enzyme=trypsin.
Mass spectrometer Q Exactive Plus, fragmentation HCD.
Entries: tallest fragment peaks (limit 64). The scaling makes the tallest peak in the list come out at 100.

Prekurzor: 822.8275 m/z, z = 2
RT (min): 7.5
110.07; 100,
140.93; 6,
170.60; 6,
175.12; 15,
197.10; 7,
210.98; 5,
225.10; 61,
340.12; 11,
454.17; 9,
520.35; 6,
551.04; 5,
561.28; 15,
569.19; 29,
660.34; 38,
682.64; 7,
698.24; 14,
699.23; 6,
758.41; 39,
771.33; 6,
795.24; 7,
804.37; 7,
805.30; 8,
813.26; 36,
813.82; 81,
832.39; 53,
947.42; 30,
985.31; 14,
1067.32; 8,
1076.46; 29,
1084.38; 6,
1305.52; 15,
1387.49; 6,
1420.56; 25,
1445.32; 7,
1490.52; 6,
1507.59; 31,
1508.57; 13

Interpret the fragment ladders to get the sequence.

The precursor sits at m/z 822.8275 with charge 2+, so the neutral mass is 1643.640 Da.

y series, C-terminal end first, starting from the mass of water plus a proton (19.018):
y1 175.12: +156.10 = R
y? 561.28: +386.16 = an open gap
y? 660.34: +99.06 = V
y? 832.39: +172.05 = a gap (could be D + G, in either order)
y? 947.42: +115.03 = maybe D
y? 1076.46: +129.04 = E
y? 1305.52: +229.06 = a gap (could be D + N, in either order)
y? 1420.56: +115.04 = D
y? 1507.59: +87.03 = S
End of the y ladder to MH+: 137.06 = H

b series, N-terminal end first, starting from the mass of a proton (1.007):
b2 225.10: +224.09 = a gap (could be H + S, in either order)
b3 340.12: +115.02 = D
b4 454.17: +114.05 = N
b5 569.19: +115.02 = D
b6 698.24: +129.05 = E
b7 813.26: +115.02 = maybe D
b9 985.31: +172.05 = a gap (could be D + G, in either order)
b10 1084.38: +99.07 = V

That gives HSDNDE[115.02][172.05]V[386.16]R; these steps do not settle the rest.

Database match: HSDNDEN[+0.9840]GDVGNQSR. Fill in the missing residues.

Gap 115.02 -> N[+0.9840] (115.027)
Gap 172.05 -> GD (172.048)
Gap 386.16 -> GNQS (386.155)
Total: 1643.641 Da calculated, 1643.640 Da from the precursor.

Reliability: 99%
Matched peaks: 175.12 [y1] | 561.28 [y5] | 660.34 [y6] | 832.39 [y8] | 947.42 [y9] | 1076.46 [y10] | 1305.52 [y12] | 1420.56 [y13] | 1507.59 [y14] | 225.10 [b2] | 340.12 [b3] | 454.17 [b4] | 569.19 [b5] | 698.24 [b6] | 813.26 [b7] | 985.31 [b9] | 1084.38 [b10] | 795.24 [b7-H2O] | 197.10 [a2] | 813.82 [precursor-H2O²⁺] | 110.07 [imm. H]